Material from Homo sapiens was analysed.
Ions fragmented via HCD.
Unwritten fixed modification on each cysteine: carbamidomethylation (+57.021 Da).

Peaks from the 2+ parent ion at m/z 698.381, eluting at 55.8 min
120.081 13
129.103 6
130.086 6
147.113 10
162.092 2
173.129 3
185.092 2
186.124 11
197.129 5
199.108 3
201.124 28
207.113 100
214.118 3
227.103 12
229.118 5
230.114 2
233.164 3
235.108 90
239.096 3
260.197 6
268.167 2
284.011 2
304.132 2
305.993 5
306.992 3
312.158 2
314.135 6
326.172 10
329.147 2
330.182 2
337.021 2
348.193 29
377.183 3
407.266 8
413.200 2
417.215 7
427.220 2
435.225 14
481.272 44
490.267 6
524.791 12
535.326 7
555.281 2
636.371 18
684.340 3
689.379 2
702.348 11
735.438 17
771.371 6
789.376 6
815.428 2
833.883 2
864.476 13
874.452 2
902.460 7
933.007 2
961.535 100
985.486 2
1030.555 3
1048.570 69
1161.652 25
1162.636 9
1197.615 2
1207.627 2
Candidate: SFISPEVTQFIK
Confidence: 99%
Molecular formula: C66H102N14O19 | Calculated monoisotopic mass: 1394.7446 Da | Protein's organism: Homo sapiens
Ion assignments: 961.535: y8; 207.113: a2; 235.108: b2; 1048.570: y9; 481.272: y8 2+; 348.193: b3; 201.124: int(IS); 1161.652: y10; 636.371: y5; 735.438: y6; 435.225: b4; 120.081: imm(F); 864.476: y7; 227.103: int(PE); 524.791: y9 2+; 702.348: int(PEVTQF); 326.172: int(PEV); 147.113: y1; 407.266: y3; 535.326: y4; 417.215: b4-H2O; 314.135: int(SPE); 130.086: y1-NH3; 260.197: y2; 129.103: y1-H2O; 490.267: int(TQFI); 229.118: int(EV); 377.183: int(TQF); 173.129: int(IS-CO); 199.108: int(PE-CO); 1030.555: y9-H2O; 413.200: int(SPEV); 427.220: int(ISPE); 230.114: int(TQ); 555.281: int(PEVTQ); 185.092: int(SP); 330.182: b3-H2O; 689.379: p-H2O 2+